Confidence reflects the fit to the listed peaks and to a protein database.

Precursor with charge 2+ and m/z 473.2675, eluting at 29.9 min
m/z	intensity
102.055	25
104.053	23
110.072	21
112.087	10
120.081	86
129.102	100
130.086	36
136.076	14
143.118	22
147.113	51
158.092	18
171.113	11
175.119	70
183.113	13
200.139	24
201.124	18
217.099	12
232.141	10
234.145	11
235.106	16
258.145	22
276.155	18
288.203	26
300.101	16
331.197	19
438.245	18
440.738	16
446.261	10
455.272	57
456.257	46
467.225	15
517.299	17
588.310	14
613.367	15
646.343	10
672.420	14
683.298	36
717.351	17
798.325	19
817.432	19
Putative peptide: KGIEELEK, probability 90%
Molecular formula: C41H72N10O15
Calculated mass: 944.5179 Da
Error: +2.7 ppm
Intensity explained: 27%
Bond coverage: 3 of 7
Protein: Spastin (SPAST, Q9UBP0)
Observed mass: 944.520 Da
Labelled peaks:
147.113	y1
276.155	y2
817.432	y7
129.102	y1-H2O
130.086	y1-NH3
258.145	y2-H2O
102.055	immonium E

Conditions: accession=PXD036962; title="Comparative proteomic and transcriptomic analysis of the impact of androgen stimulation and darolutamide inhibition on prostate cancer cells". The sample comes from Homo sapiens. Recorded for this sample: strain: VCaP; material: prostate cancer cell line. Peptides were produced with trypsin as the protease. Spectra were recorded on Q Exactive Plus using HCD fragmentation.